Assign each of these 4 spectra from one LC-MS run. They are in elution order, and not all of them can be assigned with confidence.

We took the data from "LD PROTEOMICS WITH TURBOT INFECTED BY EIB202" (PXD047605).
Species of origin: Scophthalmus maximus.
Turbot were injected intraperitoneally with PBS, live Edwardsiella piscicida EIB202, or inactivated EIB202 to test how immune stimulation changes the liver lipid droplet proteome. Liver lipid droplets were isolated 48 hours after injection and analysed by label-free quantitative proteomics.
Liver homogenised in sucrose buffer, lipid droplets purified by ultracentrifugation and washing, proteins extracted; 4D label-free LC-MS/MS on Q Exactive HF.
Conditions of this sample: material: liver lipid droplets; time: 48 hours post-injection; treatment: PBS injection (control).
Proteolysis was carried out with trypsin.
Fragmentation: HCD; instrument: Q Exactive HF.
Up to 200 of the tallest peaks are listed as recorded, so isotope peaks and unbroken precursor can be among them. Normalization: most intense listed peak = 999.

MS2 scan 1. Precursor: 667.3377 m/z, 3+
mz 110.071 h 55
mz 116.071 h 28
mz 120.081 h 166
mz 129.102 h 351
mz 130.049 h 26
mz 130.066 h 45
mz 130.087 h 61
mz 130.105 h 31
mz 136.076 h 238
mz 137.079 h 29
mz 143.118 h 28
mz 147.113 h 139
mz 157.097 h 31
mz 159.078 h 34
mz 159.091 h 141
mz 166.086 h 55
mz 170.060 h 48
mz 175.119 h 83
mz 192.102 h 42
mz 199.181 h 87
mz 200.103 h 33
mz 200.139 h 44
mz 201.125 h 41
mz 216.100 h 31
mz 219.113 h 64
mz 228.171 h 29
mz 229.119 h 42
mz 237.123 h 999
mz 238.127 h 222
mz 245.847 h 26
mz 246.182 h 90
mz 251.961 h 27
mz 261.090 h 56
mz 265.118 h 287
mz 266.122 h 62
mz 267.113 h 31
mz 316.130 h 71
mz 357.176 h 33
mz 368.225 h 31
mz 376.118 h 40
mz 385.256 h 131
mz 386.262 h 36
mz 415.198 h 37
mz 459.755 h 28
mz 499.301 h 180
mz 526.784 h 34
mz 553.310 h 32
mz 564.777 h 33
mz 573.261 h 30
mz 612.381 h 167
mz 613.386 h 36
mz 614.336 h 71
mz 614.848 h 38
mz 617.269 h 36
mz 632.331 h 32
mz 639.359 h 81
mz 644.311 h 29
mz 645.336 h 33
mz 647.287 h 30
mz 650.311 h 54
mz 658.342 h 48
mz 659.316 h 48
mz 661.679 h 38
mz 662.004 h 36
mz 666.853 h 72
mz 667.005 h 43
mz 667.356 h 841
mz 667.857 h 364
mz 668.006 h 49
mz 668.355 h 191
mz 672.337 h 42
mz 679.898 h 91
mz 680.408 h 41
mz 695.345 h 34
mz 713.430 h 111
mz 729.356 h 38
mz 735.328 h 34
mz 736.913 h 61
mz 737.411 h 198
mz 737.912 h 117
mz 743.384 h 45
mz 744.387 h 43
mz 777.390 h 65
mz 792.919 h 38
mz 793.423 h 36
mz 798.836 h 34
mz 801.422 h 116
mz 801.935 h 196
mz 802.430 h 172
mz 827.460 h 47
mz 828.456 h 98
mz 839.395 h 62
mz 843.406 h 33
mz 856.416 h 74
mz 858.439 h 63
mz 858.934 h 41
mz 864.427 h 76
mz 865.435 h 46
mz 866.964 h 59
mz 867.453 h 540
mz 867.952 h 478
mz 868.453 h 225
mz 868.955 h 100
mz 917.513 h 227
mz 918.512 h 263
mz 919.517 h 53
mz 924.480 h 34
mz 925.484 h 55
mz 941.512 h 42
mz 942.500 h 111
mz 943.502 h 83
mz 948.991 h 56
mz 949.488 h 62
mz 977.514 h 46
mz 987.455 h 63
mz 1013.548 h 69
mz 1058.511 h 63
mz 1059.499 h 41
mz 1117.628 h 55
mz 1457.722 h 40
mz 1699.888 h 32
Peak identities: [(175.119, "y1 +R"), (385.256, "y3 +PI"), (499.301, "y4 +N"), (612.381, "y5 +L"), (713.430, "y6 +T"), (828.456, "y7 +N[Deamidated]"), (942.500, "y8 +N"), (1013.548, "y9 +A"), (1457.722, "y13"), (729.356, "y13++"), (316.130, "b2 +WE"), (415.198, "b3 +V"), (856.416, "b7"), (987.455, "b8 +M"), (1058.511, "b9 +A"), (368.225, "y3-NH3"), (924.480, "y8-H2O"), (925.484, "y8-NH3"), (839.395, "b7-NH3"), (159.091, "Imm-W"), (386.262, "y3 M+1"), (613.386, "y5 M+1"), (943.502, "y8 M+1")]
Top hit: WEVKPSEMANN[Deamidated]TLNPIR, more likely than not, 80%; or WEVKPSEMAN[Deamidated]NTLNPIR, less likely, 15%
Neutral mass: 1998.991 Da

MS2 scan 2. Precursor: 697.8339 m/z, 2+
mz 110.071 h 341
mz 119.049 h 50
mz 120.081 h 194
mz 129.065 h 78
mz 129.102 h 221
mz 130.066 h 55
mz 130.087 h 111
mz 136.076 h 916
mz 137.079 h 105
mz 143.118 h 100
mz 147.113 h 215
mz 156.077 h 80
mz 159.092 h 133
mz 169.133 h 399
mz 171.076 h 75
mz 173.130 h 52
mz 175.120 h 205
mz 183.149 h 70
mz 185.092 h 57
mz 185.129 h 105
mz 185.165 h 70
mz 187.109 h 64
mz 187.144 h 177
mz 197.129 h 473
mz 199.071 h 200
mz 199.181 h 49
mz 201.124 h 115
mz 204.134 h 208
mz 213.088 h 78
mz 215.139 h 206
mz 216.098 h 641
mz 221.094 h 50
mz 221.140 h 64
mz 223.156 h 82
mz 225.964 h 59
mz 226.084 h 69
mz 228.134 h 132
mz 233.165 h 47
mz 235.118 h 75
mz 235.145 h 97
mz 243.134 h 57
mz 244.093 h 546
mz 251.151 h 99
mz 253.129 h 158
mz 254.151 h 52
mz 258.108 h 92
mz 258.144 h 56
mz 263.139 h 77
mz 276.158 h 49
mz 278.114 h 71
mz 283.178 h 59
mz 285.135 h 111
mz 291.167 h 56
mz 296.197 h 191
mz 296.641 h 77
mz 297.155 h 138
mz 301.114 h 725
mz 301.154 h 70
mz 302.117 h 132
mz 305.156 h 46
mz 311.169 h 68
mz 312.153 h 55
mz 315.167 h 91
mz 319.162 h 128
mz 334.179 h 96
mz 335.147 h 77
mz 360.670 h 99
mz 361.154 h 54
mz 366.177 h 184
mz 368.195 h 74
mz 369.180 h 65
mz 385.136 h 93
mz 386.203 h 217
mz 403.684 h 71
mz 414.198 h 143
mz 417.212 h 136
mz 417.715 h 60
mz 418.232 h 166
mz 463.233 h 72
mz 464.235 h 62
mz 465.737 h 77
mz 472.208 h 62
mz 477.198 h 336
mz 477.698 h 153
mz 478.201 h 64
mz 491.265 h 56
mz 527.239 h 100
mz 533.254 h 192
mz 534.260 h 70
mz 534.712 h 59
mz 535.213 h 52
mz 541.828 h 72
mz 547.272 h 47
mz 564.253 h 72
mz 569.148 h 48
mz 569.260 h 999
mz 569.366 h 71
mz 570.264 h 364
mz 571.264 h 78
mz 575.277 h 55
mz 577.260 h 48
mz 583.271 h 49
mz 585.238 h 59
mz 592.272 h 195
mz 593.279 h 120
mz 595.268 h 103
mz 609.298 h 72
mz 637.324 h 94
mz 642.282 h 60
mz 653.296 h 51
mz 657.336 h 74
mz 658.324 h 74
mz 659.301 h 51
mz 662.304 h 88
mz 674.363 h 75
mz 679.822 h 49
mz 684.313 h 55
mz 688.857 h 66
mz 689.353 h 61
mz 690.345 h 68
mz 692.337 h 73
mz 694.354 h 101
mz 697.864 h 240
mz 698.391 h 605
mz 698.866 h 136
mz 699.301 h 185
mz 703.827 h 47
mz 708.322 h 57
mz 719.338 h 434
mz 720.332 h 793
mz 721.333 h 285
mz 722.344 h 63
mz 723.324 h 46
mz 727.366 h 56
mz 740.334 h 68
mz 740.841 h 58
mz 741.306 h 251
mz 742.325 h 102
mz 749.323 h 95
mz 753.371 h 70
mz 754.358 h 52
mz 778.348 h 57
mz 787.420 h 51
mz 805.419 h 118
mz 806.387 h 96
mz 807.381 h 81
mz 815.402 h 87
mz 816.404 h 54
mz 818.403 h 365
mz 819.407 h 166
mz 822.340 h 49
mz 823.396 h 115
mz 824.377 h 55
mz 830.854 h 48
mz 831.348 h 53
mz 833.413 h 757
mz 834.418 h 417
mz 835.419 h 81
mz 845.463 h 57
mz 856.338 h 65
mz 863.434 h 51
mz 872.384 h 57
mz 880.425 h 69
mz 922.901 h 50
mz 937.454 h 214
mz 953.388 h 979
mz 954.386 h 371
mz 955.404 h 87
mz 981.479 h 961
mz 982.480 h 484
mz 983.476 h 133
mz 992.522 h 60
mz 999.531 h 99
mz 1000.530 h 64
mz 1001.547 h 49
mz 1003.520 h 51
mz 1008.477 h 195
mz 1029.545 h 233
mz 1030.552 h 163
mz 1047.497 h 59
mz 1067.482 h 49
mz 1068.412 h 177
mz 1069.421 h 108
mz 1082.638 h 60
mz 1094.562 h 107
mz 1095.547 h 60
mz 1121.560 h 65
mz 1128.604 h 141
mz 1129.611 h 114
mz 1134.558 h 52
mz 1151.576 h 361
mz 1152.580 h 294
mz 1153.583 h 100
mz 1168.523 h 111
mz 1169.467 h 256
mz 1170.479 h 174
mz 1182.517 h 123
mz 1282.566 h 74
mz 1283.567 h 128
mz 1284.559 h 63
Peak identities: [(147.113, "y1 +K"), (204.134, "y2 +G"), (319.162, "y3 +D"), (418.232, "y4 +V"), (533.254, "y5 +D"), (719.338, "y6 +W"), (818.403, "y7 +V"), (981.479, "y8 +Y"), (1094.562, "y9 +I"), (1151.576, "y10 +G"), (244.093, "b2 +[Carbamidomethyl]-GE"), (301.114, "b3 +G"), (414.198, "b4 +I"), (577.260, "b5 +Y"), (129.102, "y1-H2O"), (130.087, "y1-NH3"), (187.109, "y2-NH3"), (301.154, "y3-H2O"), (1134.558, "y10-NH3"), (226.084, "b2-H2O"), (658.324, "b6-H2O"), (216.098, "a2"), (386.203, "a4"), (334.179, "GIY internal"), (136.076, "Imm-Y"), (159.092, "Imm-W"), (137.079, "Imm-Y M+1"), (302.117, "b3 M+1"), (534.260, "y5 M+1"), (819.407, "y7 M+1"), (982.480, "y8 M+1"), (983.476, "y8 M+2"), (1152.580, "y10 M+1"), (1153.583, "y10 M+2")]
Top hit: [Carbamidomethyl]-GEGIYVWDVDGK, about even, 60%; or GE[Carbamidomethyl]GIYVWDVDGK, less likely, 10%
Neutral mass: 1393.653 Da

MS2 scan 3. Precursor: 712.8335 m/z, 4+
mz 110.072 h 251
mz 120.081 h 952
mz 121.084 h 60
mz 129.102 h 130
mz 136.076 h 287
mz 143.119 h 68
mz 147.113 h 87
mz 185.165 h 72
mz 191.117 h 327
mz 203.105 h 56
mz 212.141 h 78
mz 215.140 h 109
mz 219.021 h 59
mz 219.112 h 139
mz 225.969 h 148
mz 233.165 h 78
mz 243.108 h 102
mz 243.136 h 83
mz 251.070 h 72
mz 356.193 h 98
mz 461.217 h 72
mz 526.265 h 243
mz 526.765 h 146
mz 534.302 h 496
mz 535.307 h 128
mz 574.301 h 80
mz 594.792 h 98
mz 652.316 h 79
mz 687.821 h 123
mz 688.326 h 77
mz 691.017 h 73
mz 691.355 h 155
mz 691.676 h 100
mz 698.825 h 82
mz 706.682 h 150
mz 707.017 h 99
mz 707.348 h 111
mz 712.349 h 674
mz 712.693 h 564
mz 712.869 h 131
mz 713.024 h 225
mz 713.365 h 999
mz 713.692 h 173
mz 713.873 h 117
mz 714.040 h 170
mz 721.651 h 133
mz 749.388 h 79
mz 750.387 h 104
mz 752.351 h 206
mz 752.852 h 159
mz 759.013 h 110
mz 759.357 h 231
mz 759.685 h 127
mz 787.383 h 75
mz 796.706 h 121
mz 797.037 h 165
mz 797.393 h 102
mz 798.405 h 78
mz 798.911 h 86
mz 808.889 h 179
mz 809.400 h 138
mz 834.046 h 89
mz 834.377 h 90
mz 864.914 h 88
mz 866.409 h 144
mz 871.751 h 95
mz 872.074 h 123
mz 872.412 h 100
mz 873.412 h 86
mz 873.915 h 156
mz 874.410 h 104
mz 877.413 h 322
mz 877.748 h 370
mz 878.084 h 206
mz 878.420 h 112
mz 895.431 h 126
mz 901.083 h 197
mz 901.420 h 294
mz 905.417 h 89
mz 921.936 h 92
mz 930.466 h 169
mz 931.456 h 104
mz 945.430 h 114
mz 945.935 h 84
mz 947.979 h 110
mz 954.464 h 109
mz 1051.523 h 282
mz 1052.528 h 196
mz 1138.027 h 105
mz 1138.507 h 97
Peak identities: [(534.302, "y4"), (750.387, "y6 +TD"), (954.464, "y8 +GF"), (1051.523, "y9 +P"), (526.265, "y9++"), (594.792, "y10++ +H"), (652.316, "y11++ +D"), (687.821, "y12++ +A"), (752.351, "y13++ +E"), (808.889, "y14++ +L"), (1138.027, "y20++"), (759.013, "y20+++"), (796.706, "y21+++ +I"), (877.413, "y23+++ +NQ"), (901.083, "y24+++ +A"), (219.112, "b2 +FA"), (461.217, "b4 +NQ"), (574.301, "b5 +I"), (191.117, "a2"), (215.140, "LE-CO internal"), (243.108, "NQ internal"), (243.136, "LE internal"), (356.193, "NQI internal"), (110.072, "Imm-H"), (120.081, "Imm-F"), (136.076, "Imm-Y"), (121.084, "Imm-F M+1"), (526.765, "y9++ M+1"), (535.307, "y4 M+1"), (688.326, "y12++ M+1"), (752.852, "y13++ M+1"), (797.037, "y21+++ M+1"), (877.748, "y23+++ M+1"), (878.084, "y23+++ M+2"), (878.420, "y23+++ M+3"), (901.420, "y24+++ M+1"), (1052.528, "y9 M+1")]
Top hit: FANQILSYGSELEADHPGFTDPVYR, carrying a sodium ion in place of a proton (+21.982 Da) at an undetermined site, highly likely, 90%
Neutral mass: 2847.305 Da

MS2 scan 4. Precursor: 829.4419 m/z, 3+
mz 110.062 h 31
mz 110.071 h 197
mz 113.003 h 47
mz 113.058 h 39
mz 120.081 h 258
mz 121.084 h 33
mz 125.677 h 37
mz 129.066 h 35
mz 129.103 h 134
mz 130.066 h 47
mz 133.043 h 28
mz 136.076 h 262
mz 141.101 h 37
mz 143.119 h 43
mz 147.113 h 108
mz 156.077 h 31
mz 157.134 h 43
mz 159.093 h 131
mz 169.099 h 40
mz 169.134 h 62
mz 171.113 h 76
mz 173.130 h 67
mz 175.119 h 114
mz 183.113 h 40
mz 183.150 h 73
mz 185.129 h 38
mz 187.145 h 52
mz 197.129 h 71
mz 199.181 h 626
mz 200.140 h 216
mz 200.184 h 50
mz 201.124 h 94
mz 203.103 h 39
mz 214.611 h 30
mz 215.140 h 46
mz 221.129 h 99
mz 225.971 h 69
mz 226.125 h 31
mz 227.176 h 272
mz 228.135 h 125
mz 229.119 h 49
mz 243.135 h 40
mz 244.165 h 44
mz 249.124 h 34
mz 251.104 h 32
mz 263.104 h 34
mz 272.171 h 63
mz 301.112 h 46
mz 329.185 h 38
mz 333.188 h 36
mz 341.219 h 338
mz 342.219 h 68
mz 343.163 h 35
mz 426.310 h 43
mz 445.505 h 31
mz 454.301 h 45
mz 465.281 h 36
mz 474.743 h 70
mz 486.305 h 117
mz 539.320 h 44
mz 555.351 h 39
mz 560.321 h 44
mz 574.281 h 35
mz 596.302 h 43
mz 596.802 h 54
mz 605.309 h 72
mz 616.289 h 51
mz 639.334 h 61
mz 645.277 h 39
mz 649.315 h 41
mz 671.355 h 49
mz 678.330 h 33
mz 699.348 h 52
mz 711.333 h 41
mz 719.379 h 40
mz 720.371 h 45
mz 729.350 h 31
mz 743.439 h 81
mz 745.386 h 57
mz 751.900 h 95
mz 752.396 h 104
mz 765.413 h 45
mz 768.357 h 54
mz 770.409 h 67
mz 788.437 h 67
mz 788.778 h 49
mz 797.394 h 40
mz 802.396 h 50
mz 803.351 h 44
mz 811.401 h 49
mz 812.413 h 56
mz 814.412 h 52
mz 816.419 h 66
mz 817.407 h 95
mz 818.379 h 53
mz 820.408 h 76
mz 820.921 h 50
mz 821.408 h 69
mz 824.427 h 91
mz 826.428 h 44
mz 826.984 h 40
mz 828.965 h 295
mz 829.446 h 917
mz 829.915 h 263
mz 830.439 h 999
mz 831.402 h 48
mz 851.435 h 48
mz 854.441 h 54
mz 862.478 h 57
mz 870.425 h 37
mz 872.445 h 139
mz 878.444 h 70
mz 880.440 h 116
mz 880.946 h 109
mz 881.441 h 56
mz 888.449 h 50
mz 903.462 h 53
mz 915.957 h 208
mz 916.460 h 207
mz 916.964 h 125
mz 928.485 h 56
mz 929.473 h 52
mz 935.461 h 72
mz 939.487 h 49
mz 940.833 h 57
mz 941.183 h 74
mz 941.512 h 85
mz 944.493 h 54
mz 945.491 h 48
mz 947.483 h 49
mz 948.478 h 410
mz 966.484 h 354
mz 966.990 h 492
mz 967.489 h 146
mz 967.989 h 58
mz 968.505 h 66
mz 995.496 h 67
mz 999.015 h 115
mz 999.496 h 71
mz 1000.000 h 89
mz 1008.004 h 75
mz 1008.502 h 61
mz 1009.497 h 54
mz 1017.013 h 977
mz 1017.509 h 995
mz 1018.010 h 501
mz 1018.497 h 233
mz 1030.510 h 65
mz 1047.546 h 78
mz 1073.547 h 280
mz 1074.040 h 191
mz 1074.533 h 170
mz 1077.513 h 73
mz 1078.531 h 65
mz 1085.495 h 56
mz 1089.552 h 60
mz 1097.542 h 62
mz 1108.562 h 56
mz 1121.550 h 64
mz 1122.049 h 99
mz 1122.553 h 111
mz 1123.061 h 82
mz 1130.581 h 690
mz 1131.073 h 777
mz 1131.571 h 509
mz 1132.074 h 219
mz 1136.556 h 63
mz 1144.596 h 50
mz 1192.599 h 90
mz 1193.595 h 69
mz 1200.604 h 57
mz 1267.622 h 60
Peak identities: [(175.119, "y1 +R"), (272.171, "y2 +P"), (486.305, "y4 +LT"), (751.900, "y12++"), (816.419, "y13++ +E"), (880.440, "y14++ +Q"), (915.957, "y15++ +A"), (966.484, "y16++ +T"), (1017.013, "y17++ +T"), (1073.547, "y18++ +I"), (1130.581, "y19++ +N"), (227.176, "b2 +LI"), (341.219, "b3 +N"), (454.301, "b4 +I"), (555.351, "b5 +T"), (770.409, "y7-NH3"), (1008.004, "y17-H2O++"), (1121.550, "y19-H2O++"), (1122.049, "y19-NH3++"), (199.181, "a2"), (426.310, "a4"), (829.446, "prec+++"), (187.145, "IT-CO internal"), (197.129, "IT-H2O internal"), (200.140, "IN-CO internal"), (201.124, "EV-CO internal"), (203.103, "TT internal"), (215.140, "IT internal"), (228.135, "IN internal"), (229.119, "EV internal"), (329.185, "NIT internal"), (120.081, "Imm-F"), (159.093, "Imm-W"), (121.084, "Imm-F M+1"), (200.184, "a2 M+1"), (752.396, "y12++ M+1"), (880.946, "y14++ M+1"), (881.441, "y14++ M+2"), (916.460, "y15++ M+1"), (916.964, "y15++ M+2"), (966.990, "y16++ M+1"), (967.489, "y16++ M+2"), (967.989, "y16++ M+3"), (1008.502, "y17-H2O++ M+1"), (1017.509, "y17++ M+1"), (1018.010, "y17++ M+2"), (1074.040, "y18++ M+1"), (1074.533, "y18++ M+2"), (1122.553, "y19-NH3++ M+1"), (1123.061, "y19-NH3++ M+2"), (1131.073, "y19++ M+1"), (1131.571, "y19++ M+2"), (1132.074, "y19++ M+3")]
Top hit: LINITTAQEFRPWEVSDLTPR, almost certain, 99%
Chemical formula: C112H176N30O34 | Precursor error: +3.0 ppm | Neutral mass: 2485.304 Da | Residues whose order the peaks leave open: F10-D17, L18-T19